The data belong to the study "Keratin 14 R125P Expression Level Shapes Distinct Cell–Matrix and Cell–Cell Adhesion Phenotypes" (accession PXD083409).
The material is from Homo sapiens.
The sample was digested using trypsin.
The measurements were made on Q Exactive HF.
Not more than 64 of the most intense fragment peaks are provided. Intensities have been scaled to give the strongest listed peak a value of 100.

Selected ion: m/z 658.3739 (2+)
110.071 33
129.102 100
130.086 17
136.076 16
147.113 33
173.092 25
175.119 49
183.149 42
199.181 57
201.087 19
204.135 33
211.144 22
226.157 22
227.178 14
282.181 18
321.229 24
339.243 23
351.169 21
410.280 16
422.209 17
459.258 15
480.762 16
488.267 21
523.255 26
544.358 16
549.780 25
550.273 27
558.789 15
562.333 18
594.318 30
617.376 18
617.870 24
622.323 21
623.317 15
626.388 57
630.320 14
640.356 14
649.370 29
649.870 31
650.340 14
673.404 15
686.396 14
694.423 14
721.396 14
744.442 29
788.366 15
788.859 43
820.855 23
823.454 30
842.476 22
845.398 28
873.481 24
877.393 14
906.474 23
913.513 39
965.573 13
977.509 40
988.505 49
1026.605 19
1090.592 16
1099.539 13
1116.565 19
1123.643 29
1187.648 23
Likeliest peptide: KPIAGQVVTAM(+15.99)GK
Confidence: 0.99
Not ruled out: none
Modifications: oxidation on M11
Elemental formula: C57H102N16O17S
Monoisotopic mass: 1314.7330 Da
Precursor mass error: +0.2 ppm
Protein: Paxillin (PXN, P49023)
Residues: 363-375
Taxon: Homo sapiens
Neutral mass: 1314.733 Da
Fragment assignments:
110.071 33 ?
129.102 100 y1-H2O
130.086 17 y1-NH3
136.076 16 ?
147.113 33 y1
173.092 25 ?
175.119 49 ?
183.149 42 ?
199.181 57 ?
201.087 19 ?
204.135 33 y2
211.144 22 ?
226.157 22 b2
227.178 14 ?
282.181 18 int PIA
321.229 24 b3-H2O
339.243 23 b3
351.169 21 y3
410.280 16 b4
422.209 17 y4
459.258 15 y5-CH4SO
480.762 16 ?
488.267 21 ?
523.255 26 y5
544.358 16 ?
549.780 25 ?
550.273 27 ?
558.789 15 ?
562.333 18 ?
594.318 30 y12++
617.376 18 ?
617.870 24 ?
622.323 21 y6
623.317 15 ?
626.388 57 ?
630.320 14 ?
640.356 14 ?
649.370 29 parent-H2O++
649.870 31 parent-NH3++
650.340 14 ?
673.404 15 ?
686.396 14 ?
694.423 14 b7
721.396 14 y7
744.442 29 ?
788.366 15 ?
788.859 43 ?
820.855 23 ?
823.454 30 ?
842.476 22 y9-CH4SO
845.398 28 ?
873.481 24 ?
877.393 14 ?
906.474 23 y9
913.513 39 y10-CH4SO
965.573 13 b10
977.509 40 y10
988.505 49 ?
1026.605 19 ?
1090.592 16 y11
1099.539 13 ?
1116.565 19 ?
1123.643 29 y12-CH4SO
1187.648 23 y12